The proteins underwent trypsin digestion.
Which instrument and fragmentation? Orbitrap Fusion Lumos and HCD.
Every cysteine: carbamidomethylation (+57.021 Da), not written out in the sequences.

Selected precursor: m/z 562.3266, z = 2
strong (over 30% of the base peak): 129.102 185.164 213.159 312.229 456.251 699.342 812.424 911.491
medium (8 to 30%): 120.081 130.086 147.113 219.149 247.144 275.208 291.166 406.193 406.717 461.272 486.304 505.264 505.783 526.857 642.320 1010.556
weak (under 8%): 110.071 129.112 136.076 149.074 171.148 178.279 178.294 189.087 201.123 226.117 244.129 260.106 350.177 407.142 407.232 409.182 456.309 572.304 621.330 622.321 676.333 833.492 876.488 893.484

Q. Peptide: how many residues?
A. 11 residues.

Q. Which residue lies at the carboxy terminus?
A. Lysine, symbol K.

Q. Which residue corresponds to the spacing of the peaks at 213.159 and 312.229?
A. Between the peaks lies a gap of 99.070, matching valine (V), for which the residue mass is 99.068.

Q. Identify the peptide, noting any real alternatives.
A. VLVLHGGVSDK (confidence 90%)

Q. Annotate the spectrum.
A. 147.113 [y(1)], 505.264 [y(5)], 699.342 [y(7)], 350.177 [y(7)²⁺], 812.424 [y(8)], 406.717 [y(8)²⁺], 911.491 [y(9)], 456.251 [y(9)²⁺], 213.159 [b(2)], 312.229 [b(3)], 129.102 [y(1)-H2O], 130.086 [y(1)-NH3], 244.129 [y(2)-H2O], 893.484 [y(9)-H2O], 185.164 [a(2)], 110.071 [Imm-H]

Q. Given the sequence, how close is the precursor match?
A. That is an error of -0.9 ppm, since the calculated m/z is 562.3271.

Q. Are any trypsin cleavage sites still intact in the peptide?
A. Missed cleavages: none.

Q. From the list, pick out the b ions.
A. b2 and b3.

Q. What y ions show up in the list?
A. y1, y5, y7, y8 and y9.